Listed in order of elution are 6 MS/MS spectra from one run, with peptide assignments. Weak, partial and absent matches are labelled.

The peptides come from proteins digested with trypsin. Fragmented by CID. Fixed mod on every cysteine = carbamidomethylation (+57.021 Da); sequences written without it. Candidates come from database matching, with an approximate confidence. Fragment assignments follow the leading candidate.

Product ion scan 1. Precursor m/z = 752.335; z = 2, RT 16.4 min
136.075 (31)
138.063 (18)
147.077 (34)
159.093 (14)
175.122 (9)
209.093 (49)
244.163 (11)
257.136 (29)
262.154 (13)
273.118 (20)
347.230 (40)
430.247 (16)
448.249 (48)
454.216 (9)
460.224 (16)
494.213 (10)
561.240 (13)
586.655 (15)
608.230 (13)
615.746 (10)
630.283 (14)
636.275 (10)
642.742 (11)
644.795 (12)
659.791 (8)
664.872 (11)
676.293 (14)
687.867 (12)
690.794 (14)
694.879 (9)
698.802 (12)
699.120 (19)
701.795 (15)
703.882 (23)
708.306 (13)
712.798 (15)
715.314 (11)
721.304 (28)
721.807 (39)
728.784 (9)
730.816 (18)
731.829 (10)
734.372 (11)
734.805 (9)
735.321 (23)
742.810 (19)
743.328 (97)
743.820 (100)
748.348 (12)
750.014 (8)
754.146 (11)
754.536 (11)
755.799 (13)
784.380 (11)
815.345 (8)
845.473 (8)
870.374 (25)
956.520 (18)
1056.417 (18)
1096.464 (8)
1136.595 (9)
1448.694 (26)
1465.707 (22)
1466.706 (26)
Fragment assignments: -
Best match: none found

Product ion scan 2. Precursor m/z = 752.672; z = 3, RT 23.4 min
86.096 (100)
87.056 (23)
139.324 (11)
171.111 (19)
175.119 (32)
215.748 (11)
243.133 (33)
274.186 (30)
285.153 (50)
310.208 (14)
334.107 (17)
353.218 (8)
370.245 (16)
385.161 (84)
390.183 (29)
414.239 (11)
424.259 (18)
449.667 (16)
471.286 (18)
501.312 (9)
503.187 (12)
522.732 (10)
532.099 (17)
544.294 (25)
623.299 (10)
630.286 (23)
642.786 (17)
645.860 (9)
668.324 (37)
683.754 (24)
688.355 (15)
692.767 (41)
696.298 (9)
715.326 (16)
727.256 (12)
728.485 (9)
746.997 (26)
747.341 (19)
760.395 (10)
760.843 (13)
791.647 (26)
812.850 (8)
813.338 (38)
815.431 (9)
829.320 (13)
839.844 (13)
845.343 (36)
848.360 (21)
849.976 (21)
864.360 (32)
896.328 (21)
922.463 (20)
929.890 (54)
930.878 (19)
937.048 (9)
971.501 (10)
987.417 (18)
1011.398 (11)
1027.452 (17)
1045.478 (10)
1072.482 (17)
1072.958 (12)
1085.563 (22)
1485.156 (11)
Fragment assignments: {"175.119": "y1 +R", "274.186": "y2 +V", "501.312": "y4 +NI", "1085.563": "y9", "623.299": "y10^2 +C", "812.850": "y13^2 +PE[+37.9469]D", "848.360": "y14^2 +A", "929.890": "y15^2 +Y", "171.111": "b2 +IG", "285.153": "b3 +N", "1011.398": "b9", "370.245": "y3-NH3", "971.501": "y8-NH3", "839.844": "y14-NH3^2", "746.997": "parent-NH3^3", "86.096": "immonium L/I", "87.056": "immonium N"}
Best match: IGNIYAPEDCPDLCVNIVR plus a calcium ion in place of two protons (+37.947 Da), site not determined
Probability: 0.90

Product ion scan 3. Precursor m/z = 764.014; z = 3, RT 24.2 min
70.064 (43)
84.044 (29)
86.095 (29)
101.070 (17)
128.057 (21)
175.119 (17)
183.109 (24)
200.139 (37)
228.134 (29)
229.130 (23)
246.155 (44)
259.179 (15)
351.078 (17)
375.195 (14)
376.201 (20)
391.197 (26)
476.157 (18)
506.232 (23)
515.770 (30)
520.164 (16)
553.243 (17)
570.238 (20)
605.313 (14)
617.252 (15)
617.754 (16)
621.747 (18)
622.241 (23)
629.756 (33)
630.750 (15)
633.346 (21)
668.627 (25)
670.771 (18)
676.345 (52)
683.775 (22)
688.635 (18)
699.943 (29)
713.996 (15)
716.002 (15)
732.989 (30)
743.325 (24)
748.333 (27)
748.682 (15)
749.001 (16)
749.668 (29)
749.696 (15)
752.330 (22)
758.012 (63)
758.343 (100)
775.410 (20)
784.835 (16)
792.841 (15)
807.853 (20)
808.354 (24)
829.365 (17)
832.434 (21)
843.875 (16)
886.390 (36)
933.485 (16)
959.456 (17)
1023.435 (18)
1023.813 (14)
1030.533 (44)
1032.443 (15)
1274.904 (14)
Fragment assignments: -
Best match: no reliable match

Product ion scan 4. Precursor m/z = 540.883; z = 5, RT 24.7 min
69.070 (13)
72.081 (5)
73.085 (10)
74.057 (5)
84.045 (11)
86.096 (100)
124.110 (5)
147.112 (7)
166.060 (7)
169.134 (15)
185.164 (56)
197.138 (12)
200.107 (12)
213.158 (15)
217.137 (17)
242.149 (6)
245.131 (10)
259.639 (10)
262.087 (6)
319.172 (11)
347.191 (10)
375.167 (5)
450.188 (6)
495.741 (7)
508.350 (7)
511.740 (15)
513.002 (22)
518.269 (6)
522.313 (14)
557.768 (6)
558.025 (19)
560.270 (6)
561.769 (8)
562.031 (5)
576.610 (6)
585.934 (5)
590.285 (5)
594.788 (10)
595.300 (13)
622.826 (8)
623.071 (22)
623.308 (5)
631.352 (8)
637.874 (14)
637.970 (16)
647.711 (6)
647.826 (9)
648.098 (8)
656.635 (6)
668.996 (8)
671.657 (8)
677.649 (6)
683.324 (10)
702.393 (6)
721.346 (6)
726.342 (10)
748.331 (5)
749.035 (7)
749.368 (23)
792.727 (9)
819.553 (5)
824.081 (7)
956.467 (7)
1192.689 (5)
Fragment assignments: {"319.172": "y3 +GSR", "518.269": "y5 +QA", "259.639": "y5^2", "631.352": "y6 +I", "683.324": "y18^3", "213.158": "b2 +IV", "185.164": "a2", "72.081": "immonium V", "84.045": "immonium E-H2O", "86.096": "immonium L/I"}
Best match: IVLMPVHTDADIDKIQLEIQAGSR, carrying a potassium ion in place of a proton (+37.956 Da) at an undetermined site
Probability: 0.30
Alternatives: anything else (confidence 0.70)

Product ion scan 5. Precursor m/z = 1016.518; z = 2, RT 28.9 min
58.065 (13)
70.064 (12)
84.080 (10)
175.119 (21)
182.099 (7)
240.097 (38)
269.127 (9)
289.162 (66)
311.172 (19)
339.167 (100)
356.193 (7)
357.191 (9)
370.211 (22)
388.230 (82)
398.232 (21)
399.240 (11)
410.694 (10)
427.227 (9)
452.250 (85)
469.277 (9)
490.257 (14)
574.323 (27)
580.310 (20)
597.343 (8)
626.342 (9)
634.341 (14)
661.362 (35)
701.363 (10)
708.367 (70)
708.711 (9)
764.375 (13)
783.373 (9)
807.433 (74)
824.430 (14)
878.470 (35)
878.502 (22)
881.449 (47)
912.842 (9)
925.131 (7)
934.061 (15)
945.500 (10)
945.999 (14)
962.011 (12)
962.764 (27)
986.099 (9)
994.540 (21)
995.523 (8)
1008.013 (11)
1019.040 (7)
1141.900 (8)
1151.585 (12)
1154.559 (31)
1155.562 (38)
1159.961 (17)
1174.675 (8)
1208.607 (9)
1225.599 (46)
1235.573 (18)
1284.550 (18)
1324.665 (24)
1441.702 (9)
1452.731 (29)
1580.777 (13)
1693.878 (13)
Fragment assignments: {"175.119": "y1 +R", "289.162": "y2 +N", "388.230": "y3 +V", "574.323": "y5 +SV", "661.362": "y6 +S", "824.430": "y7 +Y", "881.449": "y8 +G", "994.540": "y9 +L", "1154.559": "y10 +C", "1225.599": "y11 +A", "1324.665": "y12 +V", "1452.731": "y13 +Q", "1580.777": "y14 +Q", "1693.878": "y15 +L", "945.500": "y17^2 +PV", "240.097": "b2 +[+27.9949]-NP", "339.167": "b3 +V", "452.250": "b4 +L", "580.310": "b5 +Q", "708.367": "b6 +Q", "807.433": "b7 +V", "878.470": "b8 +A", "1151.585": "b10 +CL", "1208.607": "b11 +G", "311.172": "a3", "1008.013": "parent-NH3^2", "356.193": "int(QQV)", "427.227": "int(QQVA)", "469.277": "int(VLQQ)", "70.064": "immonium P", "945.999": "y17^2 13C", "1155.562": "y10 13C"}
Best match: [+27.9949]-NPVLQQVACLGYSSVVNR
Probability: 0.90
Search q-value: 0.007

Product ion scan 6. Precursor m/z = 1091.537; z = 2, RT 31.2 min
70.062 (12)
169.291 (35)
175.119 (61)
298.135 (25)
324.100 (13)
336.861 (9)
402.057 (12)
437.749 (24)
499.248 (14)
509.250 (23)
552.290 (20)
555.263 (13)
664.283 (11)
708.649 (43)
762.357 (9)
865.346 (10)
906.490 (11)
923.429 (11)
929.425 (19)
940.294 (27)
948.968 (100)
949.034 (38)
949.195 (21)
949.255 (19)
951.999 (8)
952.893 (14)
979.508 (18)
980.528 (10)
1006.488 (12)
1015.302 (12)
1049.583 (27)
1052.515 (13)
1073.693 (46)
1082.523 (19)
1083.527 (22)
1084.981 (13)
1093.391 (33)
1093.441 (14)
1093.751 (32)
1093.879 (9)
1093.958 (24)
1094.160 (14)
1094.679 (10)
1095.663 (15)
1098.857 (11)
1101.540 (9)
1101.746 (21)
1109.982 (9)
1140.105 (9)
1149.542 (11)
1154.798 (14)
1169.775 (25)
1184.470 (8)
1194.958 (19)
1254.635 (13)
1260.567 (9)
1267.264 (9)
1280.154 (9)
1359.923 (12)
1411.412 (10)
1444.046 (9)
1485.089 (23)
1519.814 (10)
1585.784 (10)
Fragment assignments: {"175.119": "y1 +R", "552.290": "y4 +MFV", "979.508": "y8", "1519.814": "y14", "1006.488": "y18^2", "324.100": "b3 +VAD[+37.9559]", "762.357": "b7", "1260.567": "b13", "1082.523": "parent-H2O^2", "70.062": "immonium P"}
Best match: VADPIEVGIAAEGLQEMFVR plus a potassium ion in place of a proton (+37.956 Da), site not determined
Probability: 0.40
Alternatives: anything else (confidence 0.60)